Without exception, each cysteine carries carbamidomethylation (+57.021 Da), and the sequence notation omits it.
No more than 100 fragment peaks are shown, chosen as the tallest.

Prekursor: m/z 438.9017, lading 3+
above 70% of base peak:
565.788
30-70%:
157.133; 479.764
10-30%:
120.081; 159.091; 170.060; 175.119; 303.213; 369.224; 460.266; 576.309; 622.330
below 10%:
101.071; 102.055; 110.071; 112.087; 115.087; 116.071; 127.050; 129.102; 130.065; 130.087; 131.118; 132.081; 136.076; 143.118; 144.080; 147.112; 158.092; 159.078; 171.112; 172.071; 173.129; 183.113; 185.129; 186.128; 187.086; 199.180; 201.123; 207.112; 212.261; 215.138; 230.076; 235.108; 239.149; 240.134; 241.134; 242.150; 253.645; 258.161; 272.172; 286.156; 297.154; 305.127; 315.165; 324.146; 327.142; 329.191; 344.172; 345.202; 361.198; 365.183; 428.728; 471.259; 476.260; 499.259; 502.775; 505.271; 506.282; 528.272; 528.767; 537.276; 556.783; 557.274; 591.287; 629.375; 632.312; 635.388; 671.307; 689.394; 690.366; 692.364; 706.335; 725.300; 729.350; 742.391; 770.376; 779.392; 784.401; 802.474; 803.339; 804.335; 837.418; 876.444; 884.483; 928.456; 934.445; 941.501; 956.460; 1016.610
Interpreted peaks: 175.119 is y1; 361.198 is y2; 460.266 is y3; 632.312 is y5; 479.764 is y8(2+); 537.276 is y9(2+); 565.788 is y10(2+); 622.330 is y11(2+); 185.129 is b2; 242.150 is b3; 158.092 is y1-NH3; 344.172 is y2-NH3; 941.501 is y8-NH3; 528.272 is y9-H2O(2+); 528.767 is y9-NH3(2+); 556.783 is y10-H2O(2+); 837.418 is b9-H2O; 157.133 is a2; 143.118 is internal LG-CO; 171.112 is internal LG; 230.076 is internal GN[Deamidated]G; 258.161 is internal VW-CO; 286.156 is internal VW; 112.087 is R-NH3 immonium; 159.091 is W immonium
Match: ALGN[Deamidated]GLRGDVWR (99%)
Modifications: deamidation on N4 | Formula: C57H91N19O17 | Calculated monoisotopic mass: 1313.6840 Da | Precursor mass error: -0.6 ppm | Intensity explained: 54% | Backbone bonds with an ion: 8 of 11 | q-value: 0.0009 | Organism: Mus musculus | Stretches of unproven order: G5-R7, G8-D9

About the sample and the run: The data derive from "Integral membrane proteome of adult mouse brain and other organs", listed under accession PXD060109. The sample analysed here came from Mus musculus. Sample conditions: genotype: wild type; material: kidney; extract: integral membrane fraction (carbonate-extracted); time: adult. The proteins were cleaved with trypsin.